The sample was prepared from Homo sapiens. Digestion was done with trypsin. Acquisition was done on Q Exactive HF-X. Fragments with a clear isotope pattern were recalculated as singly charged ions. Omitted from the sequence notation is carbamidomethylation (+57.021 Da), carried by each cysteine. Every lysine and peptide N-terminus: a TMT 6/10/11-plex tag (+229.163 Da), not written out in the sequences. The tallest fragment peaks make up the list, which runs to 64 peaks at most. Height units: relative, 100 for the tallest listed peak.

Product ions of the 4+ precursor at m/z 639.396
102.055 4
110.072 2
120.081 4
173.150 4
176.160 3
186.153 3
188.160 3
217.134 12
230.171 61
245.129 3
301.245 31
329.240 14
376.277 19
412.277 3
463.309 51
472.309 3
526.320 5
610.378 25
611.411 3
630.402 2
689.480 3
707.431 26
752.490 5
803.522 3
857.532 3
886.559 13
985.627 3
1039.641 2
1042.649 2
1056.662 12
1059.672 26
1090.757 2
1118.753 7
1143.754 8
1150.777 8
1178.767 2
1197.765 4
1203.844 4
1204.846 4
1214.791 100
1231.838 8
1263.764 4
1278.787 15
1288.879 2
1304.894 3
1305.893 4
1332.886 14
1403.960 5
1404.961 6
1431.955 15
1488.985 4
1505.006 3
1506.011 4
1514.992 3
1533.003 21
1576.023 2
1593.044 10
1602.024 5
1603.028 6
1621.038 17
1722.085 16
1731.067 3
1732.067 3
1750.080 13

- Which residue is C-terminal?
  Lysine, symbol K.

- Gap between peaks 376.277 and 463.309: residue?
  The separation is 87.032, consistent with serine (S) at residue mass 87.032.

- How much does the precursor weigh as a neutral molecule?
  2553.555 Da [(m/z − 1.00728) × 4].

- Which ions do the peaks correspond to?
  whole tag 230.17, y2 463.31, y4 707.43, y3 610.38, b8 1533.00, y1 376.28, b7 1431.96, b6 1332.89, int. PF-CO 217.13, b5 1231.84, b4 1118.75, b9-H2O iso1 1603.03, a7 iso1 1404.96, a7 1403.96, b9-H2O 1602.02, immonium E 102.06, immonium F 120.08, a6 iso1 1305.89, a5 iso1 1204.85, a5 1203.84, a8 iso1 1506.01, a6 1304.89, b8-H2O 1514.99, b10-H2O iso1 1732.07, a8 1505.01, b10-H2O 1731.07, int. PF 245.13, a4 1090.76

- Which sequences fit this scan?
  * SKSKITVTSEVPFSK: 0.99